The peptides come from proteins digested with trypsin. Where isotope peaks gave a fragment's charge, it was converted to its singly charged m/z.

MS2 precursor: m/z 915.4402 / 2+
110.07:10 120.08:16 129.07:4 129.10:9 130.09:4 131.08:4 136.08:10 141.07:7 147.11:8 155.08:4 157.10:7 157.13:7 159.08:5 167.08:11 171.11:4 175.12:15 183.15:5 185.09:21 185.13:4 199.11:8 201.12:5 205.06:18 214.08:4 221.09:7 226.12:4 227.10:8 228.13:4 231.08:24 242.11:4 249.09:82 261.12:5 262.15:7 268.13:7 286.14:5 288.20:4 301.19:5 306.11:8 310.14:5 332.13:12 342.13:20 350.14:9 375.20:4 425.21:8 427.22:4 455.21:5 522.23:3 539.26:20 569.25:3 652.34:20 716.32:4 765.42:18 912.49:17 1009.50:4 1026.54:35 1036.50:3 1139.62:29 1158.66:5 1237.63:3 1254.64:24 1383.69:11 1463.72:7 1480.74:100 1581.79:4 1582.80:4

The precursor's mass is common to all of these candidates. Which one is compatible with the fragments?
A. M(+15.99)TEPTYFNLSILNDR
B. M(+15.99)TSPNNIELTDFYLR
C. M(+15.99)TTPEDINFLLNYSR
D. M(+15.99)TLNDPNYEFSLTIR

C
In terms of matched b and y ions, the counts are 4 for A, 4 for B, 15 for C and 4 for D.

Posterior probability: 99%
Peak assignments: Imm-F at 120.08, Imm-Y at 136.08, internal TP-CO at 171.11, y1 at 175.12, b2-CH4SO at 185.09, internal TP at 199.11, a2 at 221.09, internal PE at 227.10, internal IN at 228.13, b2-H2O at 231.08, b2 at 249.09, y2 at 262.15, b3-CH4SO at 286.14, b3-H2O at 332.13, internal PED at 342.13, b3 at 350.14, internal INF at 375.20, y3 at 425.21, internal PEDI at 455.21, y4-NH3 at 522.23, y4 at 539.26, internal PEDIN at 569.25, y5 at 652.34, y6 at 765.42, y7 at 912.49, y8-NH3 at 1009.50, y8 at 1026.54, y9 at 1139.62, y10-NH3 at 1237.63, y10 at 1254.64, y11 at 1383.69, y12-NH3 at 1463.72, y12 at 1480.74, y13 at 1581.79, y13 isotope at 1582.80